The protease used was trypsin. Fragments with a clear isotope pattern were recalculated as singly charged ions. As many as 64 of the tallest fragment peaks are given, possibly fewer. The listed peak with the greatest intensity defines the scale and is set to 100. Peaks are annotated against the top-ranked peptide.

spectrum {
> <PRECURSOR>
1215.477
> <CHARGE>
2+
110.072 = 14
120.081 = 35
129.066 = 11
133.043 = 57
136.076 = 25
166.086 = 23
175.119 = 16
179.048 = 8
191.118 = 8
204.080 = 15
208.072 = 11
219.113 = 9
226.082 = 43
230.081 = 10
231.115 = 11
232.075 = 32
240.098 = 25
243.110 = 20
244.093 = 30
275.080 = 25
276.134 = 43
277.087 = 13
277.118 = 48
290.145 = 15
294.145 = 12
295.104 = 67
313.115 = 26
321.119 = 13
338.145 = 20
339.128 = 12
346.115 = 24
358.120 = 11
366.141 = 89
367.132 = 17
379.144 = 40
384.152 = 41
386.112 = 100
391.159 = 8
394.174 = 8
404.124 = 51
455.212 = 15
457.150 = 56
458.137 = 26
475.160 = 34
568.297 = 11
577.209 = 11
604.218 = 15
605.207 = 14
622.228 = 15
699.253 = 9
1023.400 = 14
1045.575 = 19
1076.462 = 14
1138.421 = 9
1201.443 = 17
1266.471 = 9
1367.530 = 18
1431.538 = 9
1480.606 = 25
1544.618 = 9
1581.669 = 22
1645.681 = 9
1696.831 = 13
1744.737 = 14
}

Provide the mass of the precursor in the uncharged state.
Result 2428.939 Da; calc: (m/z − 1.00728) × 2.

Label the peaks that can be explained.
110.072 imm(H), 120.081 imm(F), 133.043 imm(C(cam)), 136.076 imm(Y), 166.086 y1, 191.118 AF-CO internal, 204.080 C[Carbamidomethyl]A-CO internal, 219.113 AF internal, 226.082 b2-H2O, 232.075 C[Carbamidomethyl]A internal, 244.093 b2, 275.080 NC[Carbamidomethyl] internal, 276.134 y2-H2O, 277.087 M[Oxidation]E internal, 277.118 y2-NH3, 294.145 y2, 346.115 NC[Carbamidomethyl]A internal, 379.144 C[Carbamidomethyl]AF internal, 386.112 b3-H2O, 404.124 b3, 457.150 b4-H2O, 458.137 b4-NH3, 475.160 b4, 604.218 b5-H2O, 605.207 b5-NH3, 622.228 b5, 1023.400 y8-CH4SO, 1201.443 y9, 1367.530 y11-CH4SO, 1431.538 y11, 1480.606 b12, 1544.618 y12, 1581.669 y13-CH4SO, 1645.681 y13, 1744.737 y14-CH4SO

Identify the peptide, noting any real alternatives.
ENC[Carbamidomethyl]AFYTLTENHGC[Carbamidomethyl]YM[Oxidation]EQF, 0.98

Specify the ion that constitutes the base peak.
mz=386.112; ion=b3-H2O; description=the first 3 residues (ENC), charge 1+ after loss of water

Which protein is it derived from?
Uncharacterized protein LOC118269000 isoform X1 (LOC118269000, A0A9R0D4E8, Spodoptera frugiperda), residues 314 to 332.

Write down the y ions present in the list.
y1, y2, y9, y11, y12 and y13.

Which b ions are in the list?
b2, b3, b4, b5 and b12.